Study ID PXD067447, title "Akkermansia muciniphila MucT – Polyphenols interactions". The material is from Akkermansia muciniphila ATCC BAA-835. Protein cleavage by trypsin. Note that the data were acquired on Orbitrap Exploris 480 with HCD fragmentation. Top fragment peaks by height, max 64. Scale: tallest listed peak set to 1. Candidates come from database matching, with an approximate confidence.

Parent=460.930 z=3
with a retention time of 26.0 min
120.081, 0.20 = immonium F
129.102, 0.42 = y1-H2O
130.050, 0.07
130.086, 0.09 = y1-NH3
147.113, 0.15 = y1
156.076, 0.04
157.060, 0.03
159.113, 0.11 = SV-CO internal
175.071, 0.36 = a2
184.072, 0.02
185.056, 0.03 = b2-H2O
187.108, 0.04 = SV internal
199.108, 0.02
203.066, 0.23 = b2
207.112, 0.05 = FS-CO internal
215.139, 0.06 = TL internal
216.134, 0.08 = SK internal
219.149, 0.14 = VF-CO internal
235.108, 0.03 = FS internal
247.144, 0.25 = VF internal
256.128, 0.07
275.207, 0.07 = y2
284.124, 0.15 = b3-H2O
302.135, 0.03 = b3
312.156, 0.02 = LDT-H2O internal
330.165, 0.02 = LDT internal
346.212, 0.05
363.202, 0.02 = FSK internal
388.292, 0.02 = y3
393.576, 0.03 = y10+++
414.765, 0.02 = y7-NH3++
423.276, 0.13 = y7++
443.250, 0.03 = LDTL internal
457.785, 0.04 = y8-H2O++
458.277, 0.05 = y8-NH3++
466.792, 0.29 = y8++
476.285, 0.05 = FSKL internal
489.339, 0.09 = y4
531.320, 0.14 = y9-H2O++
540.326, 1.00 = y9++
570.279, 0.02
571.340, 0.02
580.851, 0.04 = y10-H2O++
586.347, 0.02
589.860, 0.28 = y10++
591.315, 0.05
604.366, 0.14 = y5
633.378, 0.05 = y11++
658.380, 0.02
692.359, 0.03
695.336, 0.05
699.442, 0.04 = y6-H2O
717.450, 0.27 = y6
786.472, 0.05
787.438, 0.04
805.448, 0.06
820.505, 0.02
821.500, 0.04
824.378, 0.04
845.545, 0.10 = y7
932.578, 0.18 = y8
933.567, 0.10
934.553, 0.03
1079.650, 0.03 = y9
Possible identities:
1. DSVFSKLDTLKK [0.99]
Modified residues: none
Elemental formula: C62H105N15O20
Calculated monoisotopic mass: 1379.7660 Da
Cleavages seen: 11 of 11
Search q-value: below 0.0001
Protein: Peptidase M16 domain protein (Amuc_0576, B2UPD6)
Taxon: Akkermansia muciniphila
Residues the ladder does not order: none